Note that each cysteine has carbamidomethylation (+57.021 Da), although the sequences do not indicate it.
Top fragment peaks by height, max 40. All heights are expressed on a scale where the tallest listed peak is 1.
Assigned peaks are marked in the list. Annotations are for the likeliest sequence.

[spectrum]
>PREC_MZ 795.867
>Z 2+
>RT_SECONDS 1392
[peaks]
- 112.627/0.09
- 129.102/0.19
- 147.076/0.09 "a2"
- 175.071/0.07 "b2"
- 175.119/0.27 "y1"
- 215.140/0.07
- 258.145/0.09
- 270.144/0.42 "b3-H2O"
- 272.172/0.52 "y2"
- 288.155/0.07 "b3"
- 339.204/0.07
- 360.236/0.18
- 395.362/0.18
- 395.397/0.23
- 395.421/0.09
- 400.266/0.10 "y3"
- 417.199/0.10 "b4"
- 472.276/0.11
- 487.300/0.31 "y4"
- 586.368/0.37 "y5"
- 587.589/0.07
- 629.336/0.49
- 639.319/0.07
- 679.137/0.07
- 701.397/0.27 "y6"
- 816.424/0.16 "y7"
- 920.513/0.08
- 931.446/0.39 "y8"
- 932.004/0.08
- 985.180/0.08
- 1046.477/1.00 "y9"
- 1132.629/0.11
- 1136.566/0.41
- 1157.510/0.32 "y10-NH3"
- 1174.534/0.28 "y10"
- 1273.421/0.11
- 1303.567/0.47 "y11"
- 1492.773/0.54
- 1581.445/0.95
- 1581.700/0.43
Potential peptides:
#1 SSLEQDDDDVSKPR	99%
Molecular formula: C63H103N19O29
Calculated mass: 1589.7169 Da
Matched intensity: 52%
Bond coverage: 12 of 13
Source protein: Neuroblast differentiation-associated protein AHNAK (A0A913KUR9)
Residues: 1376-1389
Organism: Schistosoma mansoni
Residues the ladder does not order: none

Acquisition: Material from Schistosoma mansoni was analysed. Digestion protease: trypsin.